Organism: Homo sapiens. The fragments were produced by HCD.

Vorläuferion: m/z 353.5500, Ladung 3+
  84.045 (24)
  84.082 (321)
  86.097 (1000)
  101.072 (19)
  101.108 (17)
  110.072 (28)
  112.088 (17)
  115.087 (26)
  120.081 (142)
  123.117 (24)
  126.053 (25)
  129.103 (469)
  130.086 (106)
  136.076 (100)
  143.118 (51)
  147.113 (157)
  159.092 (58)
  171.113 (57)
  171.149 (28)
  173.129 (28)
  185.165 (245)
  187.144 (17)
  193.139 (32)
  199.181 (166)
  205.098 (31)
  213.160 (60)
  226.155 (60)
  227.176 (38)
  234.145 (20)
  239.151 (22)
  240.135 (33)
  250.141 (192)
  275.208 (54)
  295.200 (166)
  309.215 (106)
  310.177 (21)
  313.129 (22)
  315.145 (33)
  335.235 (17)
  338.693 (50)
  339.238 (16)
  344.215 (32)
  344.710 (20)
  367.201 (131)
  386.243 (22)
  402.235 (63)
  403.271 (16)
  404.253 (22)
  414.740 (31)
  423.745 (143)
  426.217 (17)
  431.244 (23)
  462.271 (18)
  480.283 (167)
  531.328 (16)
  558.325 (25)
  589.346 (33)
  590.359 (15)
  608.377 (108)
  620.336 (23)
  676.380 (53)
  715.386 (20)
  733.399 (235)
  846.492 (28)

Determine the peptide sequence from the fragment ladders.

The precursor at m/z 353.5500, charge 3+, has a neutral mass of 1057.628 Da.

y ladder as read from the C-terminus, with water plus a proton (19.018) as the base:
y1 147.113: +128.095 = K
y2 275.208: +128.095 = K
y3 403.271: +128.063 = Q
y4 589.346: +186.075 = W
y5 676.380: +87.034 = S
y6 733.399: +57.019 = G
y7 846.492: +113.093 = L/I
Spacing between the final y ion and MH+: 212.14 = a mass that would fit L/I + V

Partial sequence: [gap 212.14]LGSWQKK. L stands for leucine or isoleucine, which have the same mass.

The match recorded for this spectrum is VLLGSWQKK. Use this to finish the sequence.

The gap of 212.14 is VL, calculated 212.152.
Total: 1057.628 Da calculated, 1057.628 Da from the precursor.

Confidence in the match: 99%
Annotation:
  147.113 y(1)
  275.208 y(2)
  403.271 y(3)
  589.346 y(4)
  676.380 y(5)
  338.693 y(5)^2
  733.399 y(6)
  367.201 y(6)^2
  846.492 y(7)
  423.745 y(7)^2
  480.283 y(8)^2
  213.160 b(2)
  129.103 y(1)-18
  130.086 y(1)-17
  386.243 y(3)-17
  715.386 y(6)-18
  414.740 y(7)-18^2
  185.165 a(2)
  143.118 internal LG-28
  171.113 internal LG
  199.181 internal LL-28
  227.176 internal LL
  315.145 internal WQ
  84.045 imm. Q-17
  84.082 imm. K-17
  86.097 imm. L/I
  101.072 imm. Q
  101.108 imm. K
  159.092 imm. W